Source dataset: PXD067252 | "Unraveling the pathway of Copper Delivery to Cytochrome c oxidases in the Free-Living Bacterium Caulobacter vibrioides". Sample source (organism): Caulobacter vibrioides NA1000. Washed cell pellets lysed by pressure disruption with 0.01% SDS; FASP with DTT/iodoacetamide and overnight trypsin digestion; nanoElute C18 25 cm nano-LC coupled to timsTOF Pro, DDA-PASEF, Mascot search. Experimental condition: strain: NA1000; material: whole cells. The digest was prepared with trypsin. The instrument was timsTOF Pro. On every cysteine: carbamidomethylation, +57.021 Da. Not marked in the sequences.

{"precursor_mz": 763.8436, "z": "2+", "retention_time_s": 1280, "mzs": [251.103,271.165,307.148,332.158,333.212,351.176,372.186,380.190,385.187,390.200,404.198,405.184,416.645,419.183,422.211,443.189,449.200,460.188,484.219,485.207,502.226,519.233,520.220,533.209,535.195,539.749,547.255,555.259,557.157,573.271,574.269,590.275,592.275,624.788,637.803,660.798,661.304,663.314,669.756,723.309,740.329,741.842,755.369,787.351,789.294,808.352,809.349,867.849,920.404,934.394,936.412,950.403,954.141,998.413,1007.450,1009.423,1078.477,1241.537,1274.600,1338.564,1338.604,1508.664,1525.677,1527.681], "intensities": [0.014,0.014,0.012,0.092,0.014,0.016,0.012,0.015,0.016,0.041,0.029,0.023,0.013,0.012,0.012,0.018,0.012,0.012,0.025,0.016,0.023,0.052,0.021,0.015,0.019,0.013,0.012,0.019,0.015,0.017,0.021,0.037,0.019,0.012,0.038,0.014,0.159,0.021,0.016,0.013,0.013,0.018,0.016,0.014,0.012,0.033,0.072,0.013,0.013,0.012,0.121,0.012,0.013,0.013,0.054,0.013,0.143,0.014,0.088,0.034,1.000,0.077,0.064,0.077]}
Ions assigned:
390.20 → y4
519.23 → y5
590.28 → y6
661.30 → y7
808.35 → y8
936.41 → y9
1007.45 → y10
1078.48 → y11
539.75 → y11++
1241.54 → y12
1338.60 → y13
449.20 → b4
372.19 → y4-H2O
460.19 → y9-NH3++
1274.60 → y13-CH4SO
660.80 → y13-H2O++
502.23 → b5-H2O
573.27 → b6-H2O
332.16 → int(PYA)
Ranked matches: {"STPYAAQM(ox)AAEDAGK": "very strong"}
Calculated mass: 1525.6719 Da
Precursor mass error: +0.5 ppm
Organism: Caulobacter vibrioides
Order not shown by the fragments: S1-T2, D12-K15